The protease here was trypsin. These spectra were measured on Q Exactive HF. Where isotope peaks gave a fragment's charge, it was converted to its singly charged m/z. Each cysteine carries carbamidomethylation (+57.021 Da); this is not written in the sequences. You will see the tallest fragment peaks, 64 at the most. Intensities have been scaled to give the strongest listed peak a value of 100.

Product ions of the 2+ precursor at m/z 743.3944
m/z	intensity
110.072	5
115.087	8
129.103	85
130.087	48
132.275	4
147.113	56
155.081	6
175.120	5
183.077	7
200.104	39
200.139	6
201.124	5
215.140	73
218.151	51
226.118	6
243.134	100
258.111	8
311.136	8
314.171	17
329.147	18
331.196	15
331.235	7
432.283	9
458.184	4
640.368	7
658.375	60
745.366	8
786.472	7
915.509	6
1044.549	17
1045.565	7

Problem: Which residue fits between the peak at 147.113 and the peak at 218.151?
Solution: Measured gap 71.038 versus residue mass 71.037: a match to alanine (A).

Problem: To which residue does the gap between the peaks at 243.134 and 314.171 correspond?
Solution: Between the peaks lies a gap of 71.037, matching alanine (A), for which the residue mass is 71.037.

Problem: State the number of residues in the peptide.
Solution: 13 residues in total.

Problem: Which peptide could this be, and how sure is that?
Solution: IEAQEEKPETLAK (0.99)

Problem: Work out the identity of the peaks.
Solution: y1-H2O 129.10, y1-NH3 130.09, y1 147.11, AQ internal 200.10, y2-H2O 200.14, y2-NH3 201.12, a2 215.14, y2 218.15, b2 243.13, QE internal 258.11, EAQ-H2O internal 311.14, b3 314.17, EAQ internal 329.15, y3 331.24, y4 432.28, y6-H2O 640.37, y6 658.38, y7 786.47, y8 915.51, y9 1044.55

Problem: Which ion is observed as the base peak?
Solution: At m/z 243.134: b2, corresponding to the first 2 residues (IE), charge 1+.